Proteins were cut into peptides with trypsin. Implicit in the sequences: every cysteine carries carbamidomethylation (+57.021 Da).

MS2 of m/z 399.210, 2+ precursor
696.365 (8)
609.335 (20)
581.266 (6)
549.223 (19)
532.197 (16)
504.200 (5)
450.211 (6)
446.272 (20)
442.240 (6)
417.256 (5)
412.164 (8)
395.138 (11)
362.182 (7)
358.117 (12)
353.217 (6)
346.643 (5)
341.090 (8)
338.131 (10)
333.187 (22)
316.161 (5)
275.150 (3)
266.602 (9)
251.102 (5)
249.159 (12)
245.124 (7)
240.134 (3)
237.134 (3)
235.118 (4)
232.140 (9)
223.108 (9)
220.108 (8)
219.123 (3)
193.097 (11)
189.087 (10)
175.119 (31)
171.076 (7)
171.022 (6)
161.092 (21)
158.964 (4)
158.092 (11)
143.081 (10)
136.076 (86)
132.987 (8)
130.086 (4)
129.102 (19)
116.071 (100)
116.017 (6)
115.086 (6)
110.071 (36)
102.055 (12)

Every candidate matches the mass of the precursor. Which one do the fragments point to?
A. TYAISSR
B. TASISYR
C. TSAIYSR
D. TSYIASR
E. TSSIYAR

D, peptide TSYIASR. Matched b and y ions per candidate: 2 for A, 2 for B, 4 for C, 6 for D and 4 for E.

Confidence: 99%
Explained peaks: 136.08 (immonium Y), 158.09 (y1-NH3), 161.09 (a2), 171.08 (b2-H2O), 175.12 (y1), 189.09 (b2), 245.12 (y2-NH3), 316.16 (y3-NH3), 333.19 (y3), 446.27 (y4), 609.34 (y5), 696.37 (y6)